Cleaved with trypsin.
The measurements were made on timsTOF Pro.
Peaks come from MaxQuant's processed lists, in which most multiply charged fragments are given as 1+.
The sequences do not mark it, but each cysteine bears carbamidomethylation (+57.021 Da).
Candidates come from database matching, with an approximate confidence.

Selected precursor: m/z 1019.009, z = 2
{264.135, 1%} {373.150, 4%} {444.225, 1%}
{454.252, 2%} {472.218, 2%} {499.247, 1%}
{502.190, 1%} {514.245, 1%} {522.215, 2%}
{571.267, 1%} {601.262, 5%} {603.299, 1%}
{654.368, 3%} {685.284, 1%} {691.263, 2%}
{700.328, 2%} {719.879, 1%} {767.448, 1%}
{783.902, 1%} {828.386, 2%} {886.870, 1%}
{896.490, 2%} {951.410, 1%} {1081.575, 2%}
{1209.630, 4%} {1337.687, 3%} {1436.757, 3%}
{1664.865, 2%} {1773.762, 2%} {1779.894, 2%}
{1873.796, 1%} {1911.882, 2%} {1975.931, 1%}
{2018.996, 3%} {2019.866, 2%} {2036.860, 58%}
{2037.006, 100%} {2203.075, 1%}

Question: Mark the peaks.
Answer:
- y4, 454.25
- y6 +SL, 654.37
- y7 +L, 767.45
- y8 +E, 896.49
- y10 +GQ, 1081.58
- y12 +GA, 1209.63
- y13 +Q, 1337.69
- y14 +V, 1436.76
- y16 +VE, 1664.87
- y17 +D, 1779.89
- b3 +AWD, 373.15
- b4 +V, 472.22
- b5 +E, 601.26
- b6 +V, 700.33
- b7 +Q, 828.39
- a4, 444.23
- parent, 2037.01

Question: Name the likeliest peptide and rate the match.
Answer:
1. AWDVEVQGAGQELSLHAAR - confident

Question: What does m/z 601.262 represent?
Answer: m/z 601.262 is labelled b5, which refers to the first 5 residues (AWDVE), charge 1+.